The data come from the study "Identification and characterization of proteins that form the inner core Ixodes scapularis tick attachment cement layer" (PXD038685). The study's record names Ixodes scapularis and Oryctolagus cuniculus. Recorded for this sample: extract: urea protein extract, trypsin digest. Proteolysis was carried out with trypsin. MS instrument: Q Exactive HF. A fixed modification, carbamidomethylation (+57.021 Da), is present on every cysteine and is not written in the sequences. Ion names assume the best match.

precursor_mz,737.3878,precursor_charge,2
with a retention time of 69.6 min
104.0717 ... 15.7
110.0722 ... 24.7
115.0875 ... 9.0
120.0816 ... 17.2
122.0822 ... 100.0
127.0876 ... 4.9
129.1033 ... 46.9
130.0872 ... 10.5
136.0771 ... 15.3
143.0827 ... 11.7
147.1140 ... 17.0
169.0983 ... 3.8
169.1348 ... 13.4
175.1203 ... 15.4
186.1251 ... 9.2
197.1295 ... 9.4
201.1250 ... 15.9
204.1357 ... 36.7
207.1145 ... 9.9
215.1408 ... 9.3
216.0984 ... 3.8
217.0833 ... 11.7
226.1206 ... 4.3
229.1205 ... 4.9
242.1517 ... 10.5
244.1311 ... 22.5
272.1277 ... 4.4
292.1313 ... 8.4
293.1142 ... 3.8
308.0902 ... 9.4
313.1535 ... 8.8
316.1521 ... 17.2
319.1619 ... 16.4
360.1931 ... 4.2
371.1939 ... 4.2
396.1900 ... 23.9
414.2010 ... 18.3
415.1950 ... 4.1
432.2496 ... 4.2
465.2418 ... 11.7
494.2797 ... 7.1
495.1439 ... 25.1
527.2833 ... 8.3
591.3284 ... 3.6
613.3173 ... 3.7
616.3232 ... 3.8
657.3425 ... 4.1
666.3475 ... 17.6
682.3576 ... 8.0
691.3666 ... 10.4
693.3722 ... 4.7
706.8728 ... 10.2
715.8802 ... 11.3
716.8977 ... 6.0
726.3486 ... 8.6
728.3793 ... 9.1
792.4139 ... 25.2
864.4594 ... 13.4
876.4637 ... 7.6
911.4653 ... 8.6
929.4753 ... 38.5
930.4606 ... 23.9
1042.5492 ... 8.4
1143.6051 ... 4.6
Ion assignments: y1 (147.1140), y2 (204.1357), y3 (319.1619), y4 (432.2496), y7 (691.3666), y8 (792.4139), y9 (929.4753), y9++ (465.2418), y11 (1143.6051), y13++ (666.3475), b1 (143.0827), b2 (244.1311), b6 (682.3576), y1-H2O (129.1033), y1-NH3 (130.0872), y2-H2O (186.1251), y9-H2O (911.4653), y13-H2O++ (657.3425), b2-H2O (226.1206), b3-H2O (313.1535), b4-H2O (414.2010), b5-H2O (527.2833), a1 (115.0875), precursor-H2O++ (728.3793), immonium H (110.0722)
Top hit: [Carbamyl]-VTSTIHTSTALDGK
Estimated probability: 90%
PTMs: carbamylation on the N-terminus; Elemental formula: C61H104N18O24; Calculated mass: 1472.7471 Da; Precursor mass error: +9.5 ppm; Bonds covered: 10 of 13; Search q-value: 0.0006; From protein: Vitellogenin domain-containing protein (IscW_ISCW004526, B7PH02); Protein positions: 749-762; Precursor neutral mass: 1472.761 Da